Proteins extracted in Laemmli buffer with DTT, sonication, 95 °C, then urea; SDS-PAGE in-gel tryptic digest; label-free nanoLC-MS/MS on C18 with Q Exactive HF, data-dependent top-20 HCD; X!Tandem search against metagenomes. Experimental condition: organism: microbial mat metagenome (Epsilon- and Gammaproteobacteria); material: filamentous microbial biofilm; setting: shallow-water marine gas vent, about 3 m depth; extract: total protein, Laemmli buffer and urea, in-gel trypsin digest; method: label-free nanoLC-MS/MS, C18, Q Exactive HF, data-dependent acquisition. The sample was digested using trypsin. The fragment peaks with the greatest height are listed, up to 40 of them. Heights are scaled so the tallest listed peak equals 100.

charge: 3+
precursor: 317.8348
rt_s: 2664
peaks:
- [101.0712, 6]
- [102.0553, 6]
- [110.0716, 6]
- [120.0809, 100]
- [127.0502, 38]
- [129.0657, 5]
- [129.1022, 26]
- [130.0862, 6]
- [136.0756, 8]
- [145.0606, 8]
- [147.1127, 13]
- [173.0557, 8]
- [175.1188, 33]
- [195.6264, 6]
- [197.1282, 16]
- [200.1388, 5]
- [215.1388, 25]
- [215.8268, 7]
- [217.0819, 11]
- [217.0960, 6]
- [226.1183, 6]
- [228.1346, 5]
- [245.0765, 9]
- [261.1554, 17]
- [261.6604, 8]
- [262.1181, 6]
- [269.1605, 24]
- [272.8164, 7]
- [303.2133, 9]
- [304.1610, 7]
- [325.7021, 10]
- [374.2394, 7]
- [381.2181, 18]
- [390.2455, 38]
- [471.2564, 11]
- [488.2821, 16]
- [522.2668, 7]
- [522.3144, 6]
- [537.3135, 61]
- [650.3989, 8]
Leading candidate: GDEIFSKR
Conf.: firm, 99%
Next best: none close
Mods: none
Chemical formula: C41H66N12O14
Explained intensity: 57%
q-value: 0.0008
Neutral mass: 950.483 Da
Annotation: y_1 +R at 175.1188, y_2 +K at 303.2133, y_3 +S at 390.2455, y_3^2 at 195.6264, y_4 +F at 537.3135, y_4^2 at 269.1605, y_5 +I at 650.3989, y_5^2 at 325.7021, b_2 +GD at 173.0557, y_6-H2O^2 at 381.2181, a_2 at 145.0606, internal DE-CO at 217.0819, internal DE at 245.0765, immonium E at 102.0553, immonium F at 120.0809